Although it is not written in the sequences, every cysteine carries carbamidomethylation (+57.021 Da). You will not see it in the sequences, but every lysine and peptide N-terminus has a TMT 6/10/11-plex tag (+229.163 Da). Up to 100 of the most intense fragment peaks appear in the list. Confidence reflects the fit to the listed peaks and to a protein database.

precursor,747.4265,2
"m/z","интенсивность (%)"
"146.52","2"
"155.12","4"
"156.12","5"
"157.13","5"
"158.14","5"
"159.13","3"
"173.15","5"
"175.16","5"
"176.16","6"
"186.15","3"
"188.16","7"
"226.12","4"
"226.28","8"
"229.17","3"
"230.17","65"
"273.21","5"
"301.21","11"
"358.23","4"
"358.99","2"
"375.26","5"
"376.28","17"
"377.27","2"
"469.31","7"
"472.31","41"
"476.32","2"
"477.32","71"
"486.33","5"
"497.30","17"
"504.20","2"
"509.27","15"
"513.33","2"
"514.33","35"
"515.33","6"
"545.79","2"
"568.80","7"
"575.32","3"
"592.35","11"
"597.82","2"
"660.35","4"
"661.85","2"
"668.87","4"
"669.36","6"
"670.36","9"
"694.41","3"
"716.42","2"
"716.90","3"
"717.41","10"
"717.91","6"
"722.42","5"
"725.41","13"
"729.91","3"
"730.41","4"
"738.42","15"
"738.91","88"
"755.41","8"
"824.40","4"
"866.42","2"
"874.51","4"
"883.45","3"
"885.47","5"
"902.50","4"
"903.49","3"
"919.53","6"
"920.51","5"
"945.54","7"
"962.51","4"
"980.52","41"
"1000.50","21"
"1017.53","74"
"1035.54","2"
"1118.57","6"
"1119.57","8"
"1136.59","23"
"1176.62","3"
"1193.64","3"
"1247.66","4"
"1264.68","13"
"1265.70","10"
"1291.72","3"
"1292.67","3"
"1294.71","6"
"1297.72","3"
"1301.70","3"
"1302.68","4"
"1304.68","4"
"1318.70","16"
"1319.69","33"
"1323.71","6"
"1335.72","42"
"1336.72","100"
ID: AGRPQYDTK
Posterior probability: 0.99
Modified residues: only the fixed ones
Precursor mass error: -1.3 ppm
Intensity explained: 51%
Cleavages seen: 7 of 8
Source protein: U5 small nuclear ribonucleoprotein 200 kDa helicase (SNRNP200, O75643)
Protein positions: 856-864
Protein's organism: Homo sapiens
Precursor neutral mass: 1492.838 Da
Fragment matches: [(226.12, "internal PQ"), (230.17, "cleaved tag"), (273.21, "a(1)"), (301.21, "b(1)"), (358.23, "b(2)"), (376.28, "y(1)"), (477.32, "y(2)"), (486.33, "a(3)"), (497.30, "b(3)-NH3"), (509.27, "b(7)^2"), (514.33, "b(3)"), (575.32, "y(3)-NH3"), (592.35, "y(3)"), (738.42, "p-H2O^2"), (738.91, "p-NH3^2"), (755.41, "y(4)"), (885.47, "b(6)-NH3"), (902.50, "b(6)"), (962.51, "y(6)-H2O"), (980.52, "y(6)"), (1000.50, "b(7)-NH3"), (1017.53, "b(7)"), (1118.57, "b(8)"), (1119.57, "b(8)+i"), (1176.62, "y(8)-NH3"), (1193.64, "y(8)")]

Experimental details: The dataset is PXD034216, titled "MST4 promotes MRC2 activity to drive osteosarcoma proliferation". This one is from Homo sapiens. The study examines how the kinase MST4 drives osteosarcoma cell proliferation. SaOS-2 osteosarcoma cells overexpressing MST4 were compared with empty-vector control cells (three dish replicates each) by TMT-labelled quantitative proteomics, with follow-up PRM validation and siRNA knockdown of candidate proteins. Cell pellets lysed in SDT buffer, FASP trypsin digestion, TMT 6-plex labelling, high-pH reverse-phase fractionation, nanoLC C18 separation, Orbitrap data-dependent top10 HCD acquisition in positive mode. Recorded for this sample: strain: SaOS-2; material: osteosarcoma cells; tmt mix: MST4 overexpression and empty vector control, three replicates each. The peptides result from digestion with trypsin. Instrument used: Orbitrap Fusion. Fragmentation used: HCD.